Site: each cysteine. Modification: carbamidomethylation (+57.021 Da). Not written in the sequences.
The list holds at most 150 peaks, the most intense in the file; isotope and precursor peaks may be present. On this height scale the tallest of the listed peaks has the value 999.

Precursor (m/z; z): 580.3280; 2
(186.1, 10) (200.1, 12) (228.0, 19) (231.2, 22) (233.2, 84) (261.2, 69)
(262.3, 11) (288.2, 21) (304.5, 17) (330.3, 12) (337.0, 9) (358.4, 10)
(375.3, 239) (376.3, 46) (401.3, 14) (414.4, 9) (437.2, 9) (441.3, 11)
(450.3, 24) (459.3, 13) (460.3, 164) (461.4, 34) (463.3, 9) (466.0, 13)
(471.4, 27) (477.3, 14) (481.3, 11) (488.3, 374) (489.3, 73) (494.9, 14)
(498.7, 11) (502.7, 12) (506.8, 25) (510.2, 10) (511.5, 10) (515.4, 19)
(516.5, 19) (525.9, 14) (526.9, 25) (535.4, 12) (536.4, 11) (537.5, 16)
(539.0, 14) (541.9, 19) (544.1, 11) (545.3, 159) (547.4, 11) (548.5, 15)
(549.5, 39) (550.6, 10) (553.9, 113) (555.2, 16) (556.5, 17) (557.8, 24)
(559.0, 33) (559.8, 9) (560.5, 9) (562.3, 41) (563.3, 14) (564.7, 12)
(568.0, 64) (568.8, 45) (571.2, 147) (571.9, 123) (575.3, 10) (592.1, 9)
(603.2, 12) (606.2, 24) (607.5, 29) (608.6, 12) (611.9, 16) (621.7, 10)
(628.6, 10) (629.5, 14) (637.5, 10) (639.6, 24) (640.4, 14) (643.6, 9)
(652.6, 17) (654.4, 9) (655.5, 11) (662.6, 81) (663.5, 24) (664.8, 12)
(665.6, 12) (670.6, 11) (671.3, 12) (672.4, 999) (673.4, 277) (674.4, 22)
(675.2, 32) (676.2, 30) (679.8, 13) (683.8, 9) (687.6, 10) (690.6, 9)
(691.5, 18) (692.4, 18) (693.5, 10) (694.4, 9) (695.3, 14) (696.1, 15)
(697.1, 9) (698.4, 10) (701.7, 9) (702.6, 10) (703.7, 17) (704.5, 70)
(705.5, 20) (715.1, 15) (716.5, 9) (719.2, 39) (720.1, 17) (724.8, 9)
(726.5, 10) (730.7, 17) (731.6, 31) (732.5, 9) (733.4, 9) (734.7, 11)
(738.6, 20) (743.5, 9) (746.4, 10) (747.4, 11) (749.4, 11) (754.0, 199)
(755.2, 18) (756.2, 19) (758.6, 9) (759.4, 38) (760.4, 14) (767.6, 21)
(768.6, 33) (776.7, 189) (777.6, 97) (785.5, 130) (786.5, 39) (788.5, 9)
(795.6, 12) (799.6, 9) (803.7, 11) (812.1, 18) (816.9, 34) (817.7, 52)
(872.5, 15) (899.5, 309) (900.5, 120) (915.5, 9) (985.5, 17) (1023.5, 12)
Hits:
- FLNLPTVAER: 0.99
Monoisotopic mass: 1158.6397 Da; Mass error: +1.5 ppm; Cleavages seen: 4 of 9; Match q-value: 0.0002; Order not fixed by the main ion series: N3-L4, T6-R10
Identified fragments:
233.2	a2+
261.2	b2+
288.2	y5++
375.3	y3+ or b3+
450.3	y8++
460.3	a4+
471.4	b4-NH3+
488.3	b4+
489.3	b4+ isotope
506.8	y9++
571.2	p-H2O++
672.4	y6+
673.4	y6+ isotope
785.5	y7+ or b7+
899.5	y8+
900.5	y8+ isotope

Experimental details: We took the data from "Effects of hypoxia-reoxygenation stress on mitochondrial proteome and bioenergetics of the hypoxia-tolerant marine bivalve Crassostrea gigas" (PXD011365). Source organism: Magallana gigas. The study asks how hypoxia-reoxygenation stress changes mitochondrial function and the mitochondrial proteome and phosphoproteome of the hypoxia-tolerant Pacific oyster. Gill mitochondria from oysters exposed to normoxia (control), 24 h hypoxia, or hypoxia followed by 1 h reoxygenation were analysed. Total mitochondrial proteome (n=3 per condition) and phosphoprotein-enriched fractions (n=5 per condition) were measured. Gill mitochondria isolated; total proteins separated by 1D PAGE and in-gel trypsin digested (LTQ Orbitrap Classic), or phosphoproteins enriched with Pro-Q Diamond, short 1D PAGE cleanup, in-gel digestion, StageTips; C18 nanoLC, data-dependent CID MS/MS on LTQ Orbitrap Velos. Cleavage enzyme: trypsin. Fragment m/z values are accurate only to about 0.5.